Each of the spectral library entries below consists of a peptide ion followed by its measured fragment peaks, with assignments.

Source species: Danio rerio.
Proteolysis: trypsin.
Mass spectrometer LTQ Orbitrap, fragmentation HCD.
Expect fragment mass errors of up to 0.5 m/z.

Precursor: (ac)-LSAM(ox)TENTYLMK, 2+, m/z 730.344
128.1 (1.000) (a1);
999.4 (0.915) (y8);
1217.5 (0.874) (y10);
225.1 (0.869) (b2-H2O);
278.2 (0.452) (y2);
1153.5 (0.429);
169.2 (0.392);
215.2 (0.385) (a2);
1000.5 (0.378) (y8 iso1);
1218.6 (0.375) (y10 iso1);
296.1 (0.359) (b3-H2O);
197.2 (0.347);
1146.5 (0.338) (y9);
147.1 (0.328) (y1);
769.4 (0.299) (y6);
898.5 (0.290) (y7);
207.1 (0.289);
1304.6 (0.279) (y11);
712.4 (0.258);
243.2 (0.244) (b2);
391.2 (0.240) (y3);
1082.5 (0.228);
1240.6 (0.225);
1154.5 (0.223);
681.8 (0.214);
554.3 (0.214) (y4);
1147.4 (0.199) (y9 iso1);
129.1 (0.191);
564.8 (0.185) (y9-H2O++);
655.5 (0.163) (y5);
672.8 (0.154);
981.4 (0.144) (y8-H2O);
314.1 (0.139) (b3);
1305.6 (0.139) (y11 iso1);
1199.5 (0.127) (y10-H2O);
888.5 (0.125);
461.2 (0.124) (b4);
1241.6 (0.124);
1083.5 (0.121);
136.1 (0.119) (immonium Y);
680.3 (0.112);
982.5 (0.109);
609.2 (0.104) (y10++);
600.4 (0.103) (y10-H2O++);
441.2 (0.100);
770.4 (0.091) (y6 iso1);
440.4 (0.090);
899.4 (0.090) (y7 iso1);
492.2 (0.085);
1200.5 (0.083);
722.2 (0.081);
1286.6 (0.081) (y11-H2O);
500.2 (0.077) (y8++);
880.5 (0.074) (y7-H2O);
1314.6 (0.071);
573.7 (0.071) (y9++);
555.6 (0.069);
574.3 (0.069);
378.2 (0.068);
805.3 (0.067) (b7);
424.9 (0.062);
870.4 (0.061);
1135.6 (0.061);
443.2 (0.061) (b4-H2O)
Match probability: 0.85